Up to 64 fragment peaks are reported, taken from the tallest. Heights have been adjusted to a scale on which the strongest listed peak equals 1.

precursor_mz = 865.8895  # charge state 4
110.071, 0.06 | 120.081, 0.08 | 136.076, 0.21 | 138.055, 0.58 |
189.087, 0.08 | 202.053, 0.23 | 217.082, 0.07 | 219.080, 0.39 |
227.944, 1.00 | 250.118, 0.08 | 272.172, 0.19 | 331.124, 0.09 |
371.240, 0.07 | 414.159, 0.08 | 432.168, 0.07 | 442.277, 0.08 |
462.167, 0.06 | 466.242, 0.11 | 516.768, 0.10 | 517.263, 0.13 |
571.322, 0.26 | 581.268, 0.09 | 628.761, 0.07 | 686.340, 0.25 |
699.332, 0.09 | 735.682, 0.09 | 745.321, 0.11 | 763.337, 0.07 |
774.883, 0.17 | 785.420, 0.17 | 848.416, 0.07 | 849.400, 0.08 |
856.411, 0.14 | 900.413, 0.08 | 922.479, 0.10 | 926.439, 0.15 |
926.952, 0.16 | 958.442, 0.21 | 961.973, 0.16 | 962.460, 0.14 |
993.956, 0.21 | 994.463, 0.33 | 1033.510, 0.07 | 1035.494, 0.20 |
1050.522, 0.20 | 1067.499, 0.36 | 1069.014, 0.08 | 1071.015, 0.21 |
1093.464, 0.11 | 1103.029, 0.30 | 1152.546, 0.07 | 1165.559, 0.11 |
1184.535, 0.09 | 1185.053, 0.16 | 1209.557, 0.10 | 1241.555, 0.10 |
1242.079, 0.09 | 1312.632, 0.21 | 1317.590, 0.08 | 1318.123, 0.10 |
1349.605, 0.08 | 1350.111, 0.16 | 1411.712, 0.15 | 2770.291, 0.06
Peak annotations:
ion	m/z
imm H	110.07
imm F	120.08
imm Y	136.08
internal TS	189.09
internal DT	217.08
b2	219.08
y2	272.17
internal SEN	331.12
y3	371.24
y4	442.28
b5	462.17
y9-H2O(2+)	516.77
y9-NH3(2+)	517.26
y5	571.32
y6	686.34
b8-CH4SO	699.33
y19(3+)	735.68
b8-H2O	745.32
b8	763.34
y13(2+)	774.88
y7	785.42
y14(2+)	856.41
y8	922.48
y16-CH4SO(2+)	926.44
y16(2+)	958.44
y17(2+)	993.96
y17(2+) isotope	994.46
y9-NH3	1033.51
y18-CH4SO(2+)	1035.49
y9	1050.52
y18(2+)	1067.50
y19-CH4SO(2+)	1071.02
b11	1093.46
y19(2+)	1103.03
y20-CH4SO(2+)	1152.55
y10	1165.56
y20(2+)	1184.54
y21(2+)	1241.56
y11	1312.63
y23(2+)	1349.61
y23(2+) isotope	1350.11
y12	1411.71
Assignment: AM[Oxidation]AGDTSLSENYAFAGM[Oxidation]YHVFDQHVDEAVPR
Conf.: 0.99
Next best: none
Mods: oxidation on M2 and oxidation on M17
Elemental formula: C150H218N40O51S2
Precursor mass error: +4.4 ppm
Bond coverage: 22 of 30
Order not shown by the fragments: A1-M2, A3-D5, T6-L8, S9-E10, G16-M17, P30-R31

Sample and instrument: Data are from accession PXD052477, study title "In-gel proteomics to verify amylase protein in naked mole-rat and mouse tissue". Organisms in this study: Mus musculus and Heterocephalus glaber. Experimental condition: extract: in-gel tryptic digest. Digestion of the proteins employed trypsin. Acquired on Orbitrap Exploris 480 with HCD.